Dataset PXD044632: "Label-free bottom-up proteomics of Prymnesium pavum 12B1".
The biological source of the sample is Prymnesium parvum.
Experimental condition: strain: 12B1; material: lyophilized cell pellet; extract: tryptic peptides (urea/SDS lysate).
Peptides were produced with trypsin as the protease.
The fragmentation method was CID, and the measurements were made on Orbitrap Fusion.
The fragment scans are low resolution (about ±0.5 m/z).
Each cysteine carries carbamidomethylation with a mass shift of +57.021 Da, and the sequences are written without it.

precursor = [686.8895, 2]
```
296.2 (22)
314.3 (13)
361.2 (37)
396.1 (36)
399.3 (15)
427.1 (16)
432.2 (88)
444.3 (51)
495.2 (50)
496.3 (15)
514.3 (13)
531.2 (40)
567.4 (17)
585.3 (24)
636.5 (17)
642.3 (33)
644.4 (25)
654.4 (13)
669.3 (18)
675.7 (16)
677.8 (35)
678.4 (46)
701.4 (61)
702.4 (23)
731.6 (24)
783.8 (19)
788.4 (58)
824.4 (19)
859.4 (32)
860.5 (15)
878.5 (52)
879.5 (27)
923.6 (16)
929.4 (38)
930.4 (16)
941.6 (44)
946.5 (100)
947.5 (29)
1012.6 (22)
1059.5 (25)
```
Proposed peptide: ISILSASGLVAADR - 0.99
Monoisotopic mass: 1371.7722 Da | Mass error: -5.6 ppm | Explained intensity: 62% | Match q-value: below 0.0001
Interpreted peaks: 361.2 is y3, 432.2 is y4, 531.2 is y5, 644.4 is y6, 701.4 is y7, 788.4 is y8, 859.4 is y9, 946.5 is y10, 1059.5 is y11, 314.3 is b3, 514.3 is b5, 585.3 is b6, 941.6 is b10, 1012.6 is b11, 296.2 is b3-H2O, 567.4 is b6-H2O, 654.4 is b7-H2O, 923.6 is b10-H2O, 399.3 is a4, 678.4 is p-H2O++, 702.4 is y7 13C, 860.5 is y9 13C, 947.5 is y10 13C